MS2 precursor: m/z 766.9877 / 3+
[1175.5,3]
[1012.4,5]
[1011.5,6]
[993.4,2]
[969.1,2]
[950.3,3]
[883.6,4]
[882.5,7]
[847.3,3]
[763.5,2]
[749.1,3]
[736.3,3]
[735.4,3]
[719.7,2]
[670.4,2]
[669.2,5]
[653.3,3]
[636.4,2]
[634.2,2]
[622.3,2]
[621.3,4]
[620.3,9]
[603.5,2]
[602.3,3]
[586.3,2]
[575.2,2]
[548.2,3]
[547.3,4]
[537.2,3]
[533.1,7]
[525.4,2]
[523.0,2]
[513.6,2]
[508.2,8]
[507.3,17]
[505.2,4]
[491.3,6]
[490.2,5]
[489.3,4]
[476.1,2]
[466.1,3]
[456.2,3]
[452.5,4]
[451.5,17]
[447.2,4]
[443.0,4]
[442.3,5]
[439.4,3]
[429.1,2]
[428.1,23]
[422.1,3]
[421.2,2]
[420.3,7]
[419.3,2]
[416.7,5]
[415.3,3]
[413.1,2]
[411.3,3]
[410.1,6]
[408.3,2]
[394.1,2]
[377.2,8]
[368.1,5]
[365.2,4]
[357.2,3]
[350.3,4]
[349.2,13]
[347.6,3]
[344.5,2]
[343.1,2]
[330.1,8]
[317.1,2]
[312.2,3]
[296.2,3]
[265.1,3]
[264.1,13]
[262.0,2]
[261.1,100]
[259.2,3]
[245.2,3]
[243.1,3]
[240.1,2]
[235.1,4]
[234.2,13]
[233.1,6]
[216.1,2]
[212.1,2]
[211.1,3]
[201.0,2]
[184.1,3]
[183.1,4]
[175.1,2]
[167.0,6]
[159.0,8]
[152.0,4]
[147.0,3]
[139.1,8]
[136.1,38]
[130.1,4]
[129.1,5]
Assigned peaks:
| m/z | ion |
|---|---|
| 147.0 | y1 +K |
| 234.2 | y2 +S |
| 349.2 | y3 +D |
| 507.3 | y5 +SA |
| 620.3 | y6 +L |
| 882.5 | y8 +DF |
| 1011.5 | y9 +E |
| 489.3 | y5-H2O |
| 602.3 | y6-H2O |
| 993.4 | y9-H2O |
| 264.1 | b3-H3PO4 |
| 377.2 | b4-H3PO4 |
| 547.3 | b6-H3PO4 |
| 763.5 | b8-H3PO4 |
| 136.1 | imm Y |
| 350.3 | y3 13C |
| 508.2 | y5 13C |
| 621.3 | y6 13C |
| 883.6 | y8 13C |
Best match: S(ph)PPLLGSES(ph)PYEDFLSADSK
Posterior probability: 0.65
Competing matches: SPPLLGS(ph)ES(ph)PYEDFLSADSK [0.35]
Positional isomers that this scan does not fully resolve.
Protein: Microtubule-associated protein 1B (Map1b, P14873) | Organism: Mus musculus | Precursor neutral mass: 2297.941 Da

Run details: Species sampled: Mus musculus. The instrument used was Orbitrap Fusion Lumos. The fragment scans are low resolution (about ±0.5 m/z).